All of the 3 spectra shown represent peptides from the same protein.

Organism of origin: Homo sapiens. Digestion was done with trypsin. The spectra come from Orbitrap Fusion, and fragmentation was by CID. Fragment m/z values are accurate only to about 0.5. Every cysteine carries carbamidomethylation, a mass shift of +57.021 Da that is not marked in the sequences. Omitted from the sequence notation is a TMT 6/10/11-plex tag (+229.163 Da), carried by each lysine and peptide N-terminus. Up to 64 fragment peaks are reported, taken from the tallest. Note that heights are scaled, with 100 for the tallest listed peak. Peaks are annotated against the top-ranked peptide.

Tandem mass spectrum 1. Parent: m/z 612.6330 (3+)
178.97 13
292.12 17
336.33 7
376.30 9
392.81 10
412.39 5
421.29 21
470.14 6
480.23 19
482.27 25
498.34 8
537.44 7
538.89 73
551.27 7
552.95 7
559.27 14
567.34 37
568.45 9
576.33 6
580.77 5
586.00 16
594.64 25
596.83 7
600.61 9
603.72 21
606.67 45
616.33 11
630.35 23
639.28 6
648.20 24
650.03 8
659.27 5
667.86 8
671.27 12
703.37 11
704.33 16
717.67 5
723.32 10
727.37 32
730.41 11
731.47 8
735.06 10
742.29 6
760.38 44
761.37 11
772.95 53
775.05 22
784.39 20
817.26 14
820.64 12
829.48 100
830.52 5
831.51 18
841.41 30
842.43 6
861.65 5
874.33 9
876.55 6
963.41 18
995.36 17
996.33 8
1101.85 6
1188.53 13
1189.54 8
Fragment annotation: 178.97: y1 +C, 292.12: y2 +L, 648.20: y5 +PCV, 995.36: y8 +PYS, 671.27: b4, 784.39: b5 +L, 392.81: b5(2+), 841.41: b6 +G, 1188.53: b9 +PYS, 594.64: b9(2+), 723.32: b11(2+) +PC, 772.95: b12(2+) +V, 829.48: b13(2+) +L, 586.00: b9-H2O(2+), 606.67: p-H2O(3+), 842.43: b6 M+1, 996.33: y8 M+1, 1189.54: b9 M+1
Candidate peptides:
1. ETPNLGPYSPCVLC [99%]

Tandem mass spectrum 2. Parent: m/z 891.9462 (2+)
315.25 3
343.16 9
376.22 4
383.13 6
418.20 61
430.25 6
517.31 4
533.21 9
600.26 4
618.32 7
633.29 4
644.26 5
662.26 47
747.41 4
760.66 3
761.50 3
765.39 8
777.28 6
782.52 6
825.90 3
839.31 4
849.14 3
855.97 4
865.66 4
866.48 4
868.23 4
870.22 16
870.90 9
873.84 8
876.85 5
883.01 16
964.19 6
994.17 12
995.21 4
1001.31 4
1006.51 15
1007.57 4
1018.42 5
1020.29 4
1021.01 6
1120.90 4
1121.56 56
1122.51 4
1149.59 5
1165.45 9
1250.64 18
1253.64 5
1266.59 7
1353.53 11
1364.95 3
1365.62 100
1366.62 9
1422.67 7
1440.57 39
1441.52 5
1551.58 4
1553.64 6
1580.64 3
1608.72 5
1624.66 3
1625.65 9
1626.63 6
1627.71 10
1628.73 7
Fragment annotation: 418.20: y3 +GWR, 533.21: y4 +D, 662.26: y5 +E, 777.28: y6 +D, 1018.42: y8 +QI, 1165.45: y9 +F, 1266.59: y10 +T, 1353.53: y11 +S, 1440.57: y12 +S, 430.25: b2 +IS, 517.31: b3 +S, 618.32: b4 +T, 765.39: b5 +F, 1006.51: b7 +QI, 1121.56: b8 +D, 1250.64: b9 +E, 1365.62: b10 +D, 1608.72: b12 +GW, 644.26: y5-H2O, 1001.31: y8-NH3, 600.26: b4-H2O, 747.41: b5-H2O, 315.25: a1, 343.16: b1 or y2-H2O, 883.01: p-H2O(2+), 1007.57: b7 M+1, 1122.51: b8 M+1, 1366.62: b10 M+1, 1441.52: y12 M+1
Candidate peptides:
1. ISSTFQIDEDGWR [99%]

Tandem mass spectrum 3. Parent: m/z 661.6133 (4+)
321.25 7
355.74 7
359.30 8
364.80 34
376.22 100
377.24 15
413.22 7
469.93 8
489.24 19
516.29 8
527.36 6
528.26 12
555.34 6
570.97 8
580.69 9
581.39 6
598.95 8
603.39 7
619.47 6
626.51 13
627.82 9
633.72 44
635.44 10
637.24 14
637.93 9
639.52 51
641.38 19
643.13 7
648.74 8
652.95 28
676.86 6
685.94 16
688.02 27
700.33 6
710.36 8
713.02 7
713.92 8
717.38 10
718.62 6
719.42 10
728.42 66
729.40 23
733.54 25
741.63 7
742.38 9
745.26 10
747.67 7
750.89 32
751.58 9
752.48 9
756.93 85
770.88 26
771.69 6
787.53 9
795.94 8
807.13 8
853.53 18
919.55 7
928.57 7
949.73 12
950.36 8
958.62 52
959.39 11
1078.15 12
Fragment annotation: 376.22: y1 +K, 489.24: y2 +I, 603.39: y3 +N, 717.38: y4 +N, 516.29: y7(2+) +NEA, 688.02: y10(2+) +TLE, 752.48: y11(2+) +E, 795.94: y12(2+) +S, 853.53: y13(2+) +D, 958.62: y15(2+) +PL, 528.26: b3 +VAQ, 641.38: b4 +L, 728.42: b5 +S, 364.80: b5(2+), 469.93: b7(2+) +PL, 635.44: b10(2+) +DSE, 685.94: b11(2+) +T, 742.38: b12(2+) +L, 807.13: b13(2+) +E, 928.57: b15(2+) +NE, 1078.15: b18(2+) +ANN, 710.36: b5-H2O, 626.51: b10-H2O(2+), 676.86: b11-H2O(2+), 733.54: b12-H2O(2+), 919.55: b15-H2O(2+), 377.24: y1 M+1, 729.40: b5 M+1
Candidate peptides:
1. VAQLSPLDSETLENEANNIK [99%]

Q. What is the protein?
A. Laminin subunit gamma-1 (LAMC1, P11047).